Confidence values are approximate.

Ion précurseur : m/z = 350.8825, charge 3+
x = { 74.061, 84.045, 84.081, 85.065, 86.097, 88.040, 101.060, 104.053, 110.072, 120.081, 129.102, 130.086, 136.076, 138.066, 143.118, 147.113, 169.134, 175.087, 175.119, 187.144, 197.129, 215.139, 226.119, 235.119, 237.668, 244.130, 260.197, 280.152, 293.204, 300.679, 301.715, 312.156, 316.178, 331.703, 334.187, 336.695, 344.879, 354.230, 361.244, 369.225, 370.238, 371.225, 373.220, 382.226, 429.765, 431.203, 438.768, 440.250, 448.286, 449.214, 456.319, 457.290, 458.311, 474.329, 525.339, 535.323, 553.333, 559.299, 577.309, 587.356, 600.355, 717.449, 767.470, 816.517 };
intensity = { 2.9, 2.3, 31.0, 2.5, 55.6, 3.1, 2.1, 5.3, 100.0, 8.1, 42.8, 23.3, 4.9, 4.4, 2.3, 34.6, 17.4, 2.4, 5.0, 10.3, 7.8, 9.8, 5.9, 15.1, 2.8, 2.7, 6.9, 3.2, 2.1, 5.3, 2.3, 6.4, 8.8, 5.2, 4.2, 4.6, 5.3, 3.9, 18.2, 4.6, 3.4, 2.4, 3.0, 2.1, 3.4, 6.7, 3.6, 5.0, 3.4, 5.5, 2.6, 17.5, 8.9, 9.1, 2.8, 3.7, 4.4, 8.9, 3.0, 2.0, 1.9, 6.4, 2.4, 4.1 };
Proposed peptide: HPVDKLTIK
P(correct): 0.99
PTMs: none
Formula: C48H83N13O13
Bonds covered: 8 of 8
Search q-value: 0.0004
Protein: Aconitate hydratase, mitochondrial (ACO2, P20004)
Protein's organism: Bos taurus
Observed mass: 1049.626 Da
Peptide ends: one end was not made by the enzyme
What each peak is:
m/z 74.06: y1++
m/z 84.08: immonium K-NH3
m/z 86.10: immonium L/I
m/z 88.04: immonium D
m/z 110.07: immonium H
m/z 129.10: y1-H2O+
m/z 130.09: y1-NH3+
m/z 147.11: y1+
m/z 169.13: int(PV-CO)
m/z 187.14: int(LT-CO)
m/z 197.13: int(PV)
m/z 215.14: int(LT)
m/z 235.12: b2+
m/z 237.67: y4++
m/z 244.13: int(DK)
m/z 260.20: y2+
m/z 280.15: b5-H2O++
m/z 293.20: y5-NH3++
m/z 301.72: y5++
m/z 312.16: int(PVD)
m/z 316.18: b3-H2O+
m/z 334.19: b3+
m/z 336.70: b6-H2O++
m/z 344.88: p-H2O+++
m/z 361.24: y3+
m/z 431.20: b4-H2O+
m/z 440.25: int(PVDK)
m/z 448.29: y8-H2O++
m/z 449.21: b4+
m/z 456.32: y4-H2O+
m/z 457.29: y8++
m/z 474.33: y4+
m/z 553.33: int(PVDKL)
m/z 559.30: b5-H2O+
m/z 577.31: b5+
m/z 717.45: y6+
m/z 816.52: y7+

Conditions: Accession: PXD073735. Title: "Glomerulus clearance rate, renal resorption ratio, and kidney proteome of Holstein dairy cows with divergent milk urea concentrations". The origin of the sample is Bos taurus. Conditions of this sample: strain: German Holstein; material: kidney cortex and medulla; medium: total mixed ration, 15% crude protein. Digestion protease: trypsin. What were the spectra measured on? Q Exactive HF.